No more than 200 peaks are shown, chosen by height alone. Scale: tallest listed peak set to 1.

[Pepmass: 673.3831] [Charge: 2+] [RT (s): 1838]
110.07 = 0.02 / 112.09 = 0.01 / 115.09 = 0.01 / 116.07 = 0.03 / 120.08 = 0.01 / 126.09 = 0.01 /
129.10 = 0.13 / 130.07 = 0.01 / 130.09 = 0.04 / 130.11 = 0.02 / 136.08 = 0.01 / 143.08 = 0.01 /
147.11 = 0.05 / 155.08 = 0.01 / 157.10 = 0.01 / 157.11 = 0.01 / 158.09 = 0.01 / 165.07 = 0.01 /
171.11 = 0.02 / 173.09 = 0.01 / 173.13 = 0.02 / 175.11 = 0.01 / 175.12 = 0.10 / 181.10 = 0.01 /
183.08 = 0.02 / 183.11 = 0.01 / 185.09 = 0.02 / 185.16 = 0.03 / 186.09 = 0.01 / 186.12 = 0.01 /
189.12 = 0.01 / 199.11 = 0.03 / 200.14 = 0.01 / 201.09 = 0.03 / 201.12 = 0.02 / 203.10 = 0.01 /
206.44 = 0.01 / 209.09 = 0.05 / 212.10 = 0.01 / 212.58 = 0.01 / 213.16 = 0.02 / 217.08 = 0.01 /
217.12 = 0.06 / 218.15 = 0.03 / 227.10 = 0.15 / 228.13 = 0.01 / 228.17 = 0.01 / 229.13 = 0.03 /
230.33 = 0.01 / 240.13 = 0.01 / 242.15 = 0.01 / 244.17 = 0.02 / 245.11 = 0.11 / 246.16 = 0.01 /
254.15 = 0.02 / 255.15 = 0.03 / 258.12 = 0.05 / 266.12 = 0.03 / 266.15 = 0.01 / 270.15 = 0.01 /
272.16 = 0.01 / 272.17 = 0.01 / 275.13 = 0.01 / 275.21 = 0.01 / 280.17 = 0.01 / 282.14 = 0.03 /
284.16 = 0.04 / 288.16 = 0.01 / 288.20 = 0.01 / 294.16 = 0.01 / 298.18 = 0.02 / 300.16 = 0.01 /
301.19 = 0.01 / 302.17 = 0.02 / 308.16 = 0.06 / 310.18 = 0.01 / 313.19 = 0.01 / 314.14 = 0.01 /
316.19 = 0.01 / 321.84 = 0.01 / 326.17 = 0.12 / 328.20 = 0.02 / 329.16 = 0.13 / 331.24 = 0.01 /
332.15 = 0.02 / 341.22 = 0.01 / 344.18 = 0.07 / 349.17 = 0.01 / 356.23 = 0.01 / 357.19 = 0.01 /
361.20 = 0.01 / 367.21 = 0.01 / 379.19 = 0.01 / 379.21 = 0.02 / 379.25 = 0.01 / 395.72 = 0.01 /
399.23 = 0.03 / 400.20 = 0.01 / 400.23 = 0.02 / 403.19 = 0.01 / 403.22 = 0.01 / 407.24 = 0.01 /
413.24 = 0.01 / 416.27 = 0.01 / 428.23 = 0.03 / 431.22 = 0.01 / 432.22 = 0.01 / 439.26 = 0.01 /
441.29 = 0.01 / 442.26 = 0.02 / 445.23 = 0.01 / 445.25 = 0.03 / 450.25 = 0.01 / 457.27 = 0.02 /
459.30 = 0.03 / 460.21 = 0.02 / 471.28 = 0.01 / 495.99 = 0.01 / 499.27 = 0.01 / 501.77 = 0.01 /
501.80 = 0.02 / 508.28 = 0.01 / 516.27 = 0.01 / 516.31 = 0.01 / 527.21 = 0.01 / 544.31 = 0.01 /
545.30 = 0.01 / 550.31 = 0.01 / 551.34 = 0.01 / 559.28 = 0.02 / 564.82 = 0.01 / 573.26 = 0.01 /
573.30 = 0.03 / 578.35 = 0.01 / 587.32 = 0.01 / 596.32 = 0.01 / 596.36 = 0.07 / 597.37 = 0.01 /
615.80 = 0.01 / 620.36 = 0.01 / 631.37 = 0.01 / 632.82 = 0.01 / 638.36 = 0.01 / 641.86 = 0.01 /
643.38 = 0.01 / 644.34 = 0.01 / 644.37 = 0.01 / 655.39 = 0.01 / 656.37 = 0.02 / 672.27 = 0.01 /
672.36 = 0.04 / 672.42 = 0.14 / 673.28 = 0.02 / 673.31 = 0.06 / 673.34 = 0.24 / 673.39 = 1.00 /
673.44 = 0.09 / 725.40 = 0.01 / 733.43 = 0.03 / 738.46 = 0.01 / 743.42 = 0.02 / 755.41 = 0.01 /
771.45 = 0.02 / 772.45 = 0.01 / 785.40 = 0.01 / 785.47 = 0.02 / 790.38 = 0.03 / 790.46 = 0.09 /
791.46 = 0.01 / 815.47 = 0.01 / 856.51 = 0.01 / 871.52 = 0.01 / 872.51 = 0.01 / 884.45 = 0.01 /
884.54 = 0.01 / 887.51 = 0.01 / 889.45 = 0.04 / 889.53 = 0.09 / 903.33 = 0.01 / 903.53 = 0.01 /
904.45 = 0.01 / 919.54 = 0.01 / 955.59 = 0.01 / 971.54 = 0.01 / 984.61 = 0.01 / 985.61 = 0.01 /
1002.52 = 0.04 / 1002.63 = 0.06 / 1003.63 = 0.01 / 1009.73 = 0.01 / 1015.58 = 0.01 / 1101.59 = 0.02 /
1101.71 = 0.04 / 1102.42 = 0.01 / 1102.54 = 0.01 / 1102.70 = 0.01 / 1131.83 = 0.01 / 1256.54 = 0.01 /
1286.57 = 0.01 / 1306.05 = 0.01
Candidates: {"(ac)-TTVIVGHHQLAK": "99%"}
PTMs: acetylation on the N-terminus | Formula: C60H100N18O17 | Calculated monoisotopic mass: 1344.7514 Da | Precursor mass error: +0.2 ppm | Bonds covered: 10 of 11 | Taxon: Homo sapiens | Order not shown by the fragments: T1-T2
What each peak is:
227.10  b_2-H2O
129.10  y_1-H2O
326.17  b_3-H2O
245.11  b_2
344.18  b_3
596.36  y_5
217.12  a_2
147.11  y_1
130.09  y_1-NH3
218.15  y_2
459.30  y_4
445.25  y_8++
116.07  a_1
501.80  y_9++
457.27  b_4
379.21  internal HQL
110.07  Imm-H
442.26  y_4-NH3
201.12  y_2-NH3
332.15  internal GHH
130.11  y_1-H2O 13C
450.25  internal HQLA
316.19  a_3
499.27  b_9-H2O++
431.22  internal VGHH
395.72  y_7++
313.19  internal QLA
551.34  y_10++
331.24  y_3
200.14  y_2-H2O
441.29  y_4-H2O
403.19  internal HHQ
407.24  internal IVGH
508.28  b_9++
294.16  internal VGH
597.37  y_5 13C
367.21  y_6++
564.82  b_10++
439.26  b_4-H2O

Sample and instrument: Sampled organism(s): Homo sapiens. The sample: clinical group: histologically normal; time: adult; material: adrenal gland; extract: SDS-PAGE gel protein fractionation; method: gel fractionation, LTQ Orbitrap Elite; fraction: 14. The peptides come from proteins digested with trypsin. Precursor fragmentation: HCD.